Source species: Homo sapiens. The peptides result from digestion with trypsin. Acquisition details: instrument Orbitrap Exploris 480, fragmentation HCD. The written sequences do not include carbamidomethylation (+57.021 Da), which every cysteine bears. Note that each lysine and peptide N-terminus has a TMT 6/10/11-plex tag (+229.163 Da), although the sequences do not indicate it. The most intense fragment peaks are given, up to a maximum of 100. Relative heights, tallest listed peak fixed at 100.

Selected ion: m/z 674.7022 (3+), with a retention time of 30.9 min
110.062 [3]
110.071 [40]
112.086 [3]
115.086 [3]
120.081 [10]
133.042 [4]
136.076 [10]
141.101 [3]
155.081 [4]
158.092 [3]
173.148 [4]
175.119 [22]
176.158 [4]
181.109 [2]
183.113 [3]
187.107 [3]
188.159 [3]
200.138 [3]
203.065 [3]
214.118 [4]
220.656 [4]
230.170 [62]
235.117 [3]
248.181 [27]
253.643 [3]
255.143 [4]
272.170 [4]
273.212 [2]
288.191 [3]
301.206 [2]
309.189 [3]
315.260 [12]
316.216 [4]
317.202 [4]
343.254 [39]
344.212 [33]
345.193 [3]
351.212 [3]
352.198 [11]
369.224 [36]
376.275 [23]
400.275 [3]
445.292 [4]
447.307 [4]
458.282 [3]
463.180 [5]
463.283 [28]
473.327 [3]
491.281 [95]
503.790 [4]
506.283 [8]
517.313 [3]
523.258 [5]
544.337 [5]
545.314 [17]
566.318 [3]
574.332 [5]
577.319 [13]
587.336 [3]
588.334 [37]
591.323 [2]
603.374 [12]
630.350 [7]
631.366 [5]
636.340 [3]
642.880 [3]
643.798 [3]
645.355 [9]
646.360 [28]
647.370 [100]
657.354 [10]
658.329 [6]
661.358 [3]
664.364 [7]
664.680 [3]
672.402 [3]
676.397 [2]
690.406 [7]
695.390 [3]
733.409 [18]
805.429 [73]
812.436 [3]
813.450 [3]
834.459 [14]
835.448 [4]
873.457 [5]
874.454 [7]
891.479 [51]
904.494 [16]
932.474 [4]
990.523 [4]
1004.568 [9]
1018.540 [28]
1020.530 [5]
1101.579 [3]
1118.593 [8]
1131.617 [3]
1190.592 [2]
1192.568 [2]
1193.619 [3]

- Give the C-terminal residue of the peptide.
  That is arginine (R).

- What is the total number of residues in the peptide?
  17 residues in total.

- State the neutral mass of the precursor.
  With 1.00728 as the proton mass, (m/z − 1.00728) × 3 = 2021.085 Da.

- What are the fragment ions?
  y1 +R at 175.119, y2 +P at 272.170, y3 +P at 369.224, y4 +H at 506.283, y4++ at 253.643, y5 +A at 577.319, y6 +V at 676.397, y7 +G at 733.409, y8 +T at 834.459, y9 +G at 891.479, y10 +I at 1004.568, y11 +N at 1118.593, b1 +I at 343.254, b3 +PY at 603.374, b4 +S at 690.406, b5 +D at 805.429, b6 +V at 904.494, b7 +N at 1018.540, b8 +I at 1131.617, y1-NH3 at 158.092, y2-NH3 at 255.143, y3-H2O at 351.212, y3-NH3 at 352.198, y9-H2O at 873.457, y9-NH3 at 874.454, y11-NH3 at 1101.579, b4-H2O at 672.402, a1 at 315.260, SD internal at 203.065, VN internal at 214.118, HP internal at 235.117, PYSD internal at 463.180, imm. H at 110.071, imm. R-NH3 at 112.086, imm. Y at 136.076, tag ion at 230.170

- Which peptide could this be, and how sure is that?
  1. IPYSDVNIGTGVAHPPR, very strong

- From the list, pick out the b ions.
  b1, b3, b4, b5, b6, b7 and b8.

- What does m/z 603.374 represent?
  The peak at m/z 603.374 comes from b3, that is, the first 3 residues (IPY), charge 1+.

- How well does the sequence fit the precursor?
  The theoretical m/z is 674.7038, which gives an error of -2.4 ppm.